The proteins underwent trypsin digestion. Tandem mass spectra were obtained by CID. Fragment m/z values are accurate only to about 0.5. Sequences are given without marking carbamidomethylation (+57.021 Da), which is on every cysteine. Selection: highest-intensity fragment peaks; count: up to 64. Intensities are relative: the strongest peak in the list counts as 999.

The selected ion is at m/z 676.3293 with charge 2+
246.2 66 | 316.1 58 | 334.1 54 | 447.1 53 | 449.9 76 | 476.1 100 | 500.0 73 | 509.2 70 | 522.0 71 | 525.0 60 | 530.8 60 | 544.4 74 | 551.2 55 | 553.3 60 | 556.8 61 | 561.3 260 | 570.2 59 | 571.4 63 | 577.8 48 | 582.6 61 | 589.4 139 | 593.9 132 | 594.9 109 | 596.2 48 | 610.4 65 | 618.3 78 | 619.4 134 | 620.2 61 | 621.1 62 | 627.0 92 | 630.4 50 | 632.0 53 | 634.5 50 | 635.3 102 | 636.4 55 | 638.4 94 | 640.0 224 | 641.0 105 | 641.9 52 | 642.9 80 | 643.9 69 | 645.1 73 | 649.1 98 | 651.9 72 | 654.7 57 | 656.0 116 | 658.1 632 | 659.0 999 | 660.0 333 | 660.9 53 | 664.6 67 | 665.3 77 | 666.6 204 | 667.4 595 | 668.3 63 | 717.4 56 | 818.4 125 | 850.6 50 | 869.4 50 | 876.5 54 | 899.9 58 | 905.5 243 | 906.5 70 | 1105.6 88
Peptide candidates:
#1 MDSLSTQLTEAR (almost certain, 99%)
Mods: none | Mass error: -0.7 ppm | Intensity explained: 26% | Bonds covered: 8 of 11 | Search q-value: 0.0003 | Observed mass: 1350.644 Da | Residues the ladder does not order: M1-D2, T9-E10, A11-R12
Peak annotations: {"246.2": "y2", "316.1": "b3-H2O", "334.1": "b3", "447.1": "b4", "476.1": "y4", "553.3": "y10++", "571.4": "y5-H2O", "589.4": "y5", "635.3": "b6", "636.4": "b6 iso1", "667.4": "precursor-H2O++", "717.4": "y6", "818.4": "y7", "876.5": "b8", "905.5": "y8", "906.5": "y8 iso1", "1105.6": "y10"}